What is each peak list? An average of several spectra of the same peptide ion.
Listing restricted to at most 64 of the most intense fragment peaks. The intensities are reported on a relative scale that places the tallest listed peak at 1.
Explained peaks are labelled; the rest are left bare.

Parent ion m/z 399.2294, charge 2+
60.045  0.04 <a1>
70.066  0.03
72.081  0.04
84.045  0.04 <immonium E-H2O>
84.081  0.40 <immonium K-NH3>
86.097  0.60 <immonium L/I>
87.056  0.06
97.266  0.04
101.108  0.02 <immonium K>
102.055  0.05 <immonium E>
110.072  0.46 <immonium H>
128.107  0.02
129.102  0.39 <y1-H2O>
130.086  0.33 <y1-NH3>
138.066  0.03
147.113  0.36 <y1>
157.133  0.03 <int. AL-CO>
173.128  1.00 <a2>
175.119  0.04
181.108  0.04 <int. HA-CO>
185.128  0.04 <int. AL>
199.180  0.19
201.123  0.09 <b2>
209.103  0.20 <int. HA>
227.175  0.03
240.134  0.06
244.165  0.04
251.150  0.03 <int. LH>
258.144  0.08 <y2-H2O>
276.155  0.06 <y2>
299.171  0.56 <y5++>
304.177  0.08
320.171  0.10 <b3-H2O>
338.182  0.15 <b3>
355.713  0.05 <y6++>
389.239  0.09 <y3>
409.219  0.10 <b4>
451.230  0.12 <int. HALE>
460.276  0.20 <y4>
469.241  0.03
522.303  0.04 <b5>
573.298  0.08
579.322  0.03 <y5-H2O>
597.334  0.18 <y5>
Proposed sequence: SLHALEK
How sure: 0.99
Calculated mass: 796.4443 Da
Source protein: NADP/NAD-dependent aldehyde dehydrogenase PuuC (puuC, P23883)
Protein positions: 476-482
Taxon: Escherichia coli
Order not fixed by the main ion series: none

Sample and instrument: The sample originates from Escherichia coli. Fragmentation method: HCD.